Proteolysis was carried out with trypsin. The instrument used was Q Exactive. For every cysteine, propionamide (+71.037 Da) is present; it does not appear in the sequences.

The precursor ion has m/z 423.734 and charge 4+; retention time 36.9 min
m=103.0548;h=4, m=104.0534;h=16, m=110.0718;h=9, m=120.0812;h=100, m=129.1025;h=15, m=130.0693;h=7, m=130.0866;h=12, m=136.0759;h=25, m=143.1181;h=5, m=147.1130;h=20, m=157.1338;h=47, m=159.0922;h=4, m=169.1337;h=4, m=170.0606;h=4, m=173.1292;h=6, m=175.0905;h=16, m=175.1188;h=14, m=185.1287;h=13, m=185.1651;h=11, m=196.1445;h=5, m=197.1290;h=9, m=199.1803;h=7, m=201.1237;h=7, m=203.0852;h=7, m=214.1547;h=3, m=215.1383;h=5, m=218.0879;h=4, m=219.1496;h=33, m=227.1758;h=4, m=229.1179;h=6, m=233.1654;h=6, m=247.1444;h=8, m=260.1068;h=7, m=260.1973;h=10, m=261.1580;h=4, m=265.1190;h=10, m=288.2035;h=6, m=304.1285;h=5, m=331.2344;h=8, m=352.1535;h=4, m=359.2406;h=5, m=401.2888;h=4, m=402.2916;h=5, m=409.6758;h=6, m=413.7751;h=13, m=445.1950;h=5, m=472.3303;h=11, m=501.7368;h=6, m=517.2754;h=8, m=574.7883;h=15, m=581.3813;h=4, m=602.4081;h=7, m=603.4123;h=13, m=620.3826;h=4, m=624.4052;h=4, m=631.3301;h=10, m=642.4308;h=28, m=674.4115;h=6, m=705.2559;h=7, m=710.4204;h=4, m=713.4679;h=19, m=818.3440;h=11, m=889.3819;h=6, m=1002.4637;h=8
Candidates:
1) ALFVIDADHEHIAIK (0.99)
Matched intensity: 39%
Annotation: H immonium 110.0718; F immonium 120.0812; y1-H2O 129.1025; y1-NH3 130.0866; y1 147.1130; a2 157.1338; b2 185.1287; y2 260.1973; y3 331.2344; y9++ 517.2754; y10++ 574.7883; y5 581.3813; y11++ 631.3301; y6 710.4204